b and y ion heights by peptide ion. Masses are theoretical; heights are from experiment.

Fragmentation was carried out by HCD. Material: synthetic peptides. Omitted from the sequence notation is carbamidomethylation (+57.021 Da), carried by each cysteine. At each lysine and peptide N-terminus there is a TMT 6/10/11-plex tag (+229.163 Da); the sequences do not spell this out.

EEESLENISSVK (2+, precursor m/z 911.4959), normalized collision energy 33
```
(359.2128 31) b1
(376.2757 100) y1
(475.3441 25) y2
(488.2554 37) b2
(562.3762 39) y3
(617.2980 41) b3
(649.4082 57) y4
(704.3300 34) b4
(762.4922 20) y5
(817.4141 32) b5
(876.5352 41) y6
(946.4567 60) b6
(1005.5778 26) y7
(1060.4996 70) b7
(1118.6619 6) y8
(1173.5836 31) b8
(1205.6938 33) y9
(1260.6157 8) b9
(1347.6477 6) b10
(1446.7162 6) b11
(1463.7791 10) y11
```

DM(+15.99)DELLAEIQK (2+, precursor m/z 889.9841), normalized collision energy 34
```
(345.1971 59) b1
(376.2757 100) y1
(492.2325 8) b2
(504.3343 75) y2
(607.2595 36) b3
(617.4184 63) y3
(736.3021 21) b4
(746.4610 42) y4
(817.4981 65) y5
(849.3862 14) b5
(930.5822 37) y6
(962.4702 17) b6
(1033.5073 13) b7
(1043.6663 20) y7
(1162.5499 17) b8
(1172.7089 29) y8
(1275.6340 8) b9
(1287.7357 6) y9
(1403.6925 5) b10
```

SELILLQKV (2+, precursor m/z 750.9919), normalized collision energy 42
```
(317.2022 24) b1
(446.2448 93) b2
(475.3441 32) y2
(559.3289 100) b3
(603.4027 30) y3
(672.4130 85) b4
(692.4524 8) b8^2
(716.4868 30) y4
(785.4970 63) b5
(829.5709 26) y5
(898.5811 22) b6
(942.6549 9) y6
(1026.6396 9) b7
(1055.7390 5) y7
(1184.7816 3) y8
```

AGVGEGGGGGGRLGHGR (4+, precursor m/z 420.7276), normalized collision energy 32
```
(175.1190 5) y1
(185.1033 1) y3^2
(232.1404 3) y2
(270.4878 1) y8^3
(289.4950 11) y9^3
(301.2073 5) b1
(308.5021 14) y10^3
(327.5093 8) y11^3
(346.5164 1) y12^3
(358.2288 39) b2
(369.1993 2) y3
(376.7173 4) y7^2
(405.2281 17) y8^2
(426.2208 5) y4
(433.7388 38) y9^2
(457.2972 43) b3
(462.2495 49) y10^2
(490.7603 42) y11^2
(514.3187 54) b4
(519.2710 100) y12^2
(539.3049 4) y5
(583.7923 7) y13^2
(612.3030 7) y14^2
(643.3613 14) b5
(700.3827 4) b6
```

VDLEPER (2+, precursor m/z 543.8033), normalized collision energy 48
```
(175.1190 91) y1
(304.1616 3) y2
(329.2386 16) b1
(401.2143 56) y3
(444.2656 100) b2
(530.2569 3) y4
(557.3496 23) b3
(643.3409 22) y5
(686.3922 17) b4
(758.3679 4) y6
```

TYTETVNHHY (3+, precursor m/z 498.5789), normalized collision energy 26
```
(182.0812 20) y1
(285.6246 9) y4^2
(319.1401 37) y2
(331.2179 12) b1
(335.1588 11) y5^2
(385.6826 25) y6^2
(450.2039 5) y7^2
(456.1990 17) y3
(494.2812 66) b2
(500.7278 5) y8^2
(570.2419 65) y4
(588.2983 5) b8^2
(595.3289 64) b3
(656.8278 11) b9^2
(669.3104 46) y5
(724.3715 100) b4
(770.3580 60) y6
(825.4192 50) b5
(899.4006 10) y7
(924.4876 6) b6
(1038.5305 5) b7
(1175.5895 4) b8
```

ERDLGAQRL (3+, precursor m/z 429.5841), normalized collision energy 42
```
(132.1019 8) y1
(258.1606 13) b2^2
(288.2030 4) y2
(315.6741 100) b3^2
(359.2128 19) b1
(372.2161 5) b4^2
(400.7268 28) b5^2
(416.2616 10) y3
(436.2454 14) b6^2
(487.2987 9) y4
(500.2747 15) b7^2
(515.3139 2) b2
(544.3202 64) y5
(630.3409 4) b3
(657.4042 14) y6
(772.4312 2) y7
(800.4464 5) b5
(871.4835 3) b6
```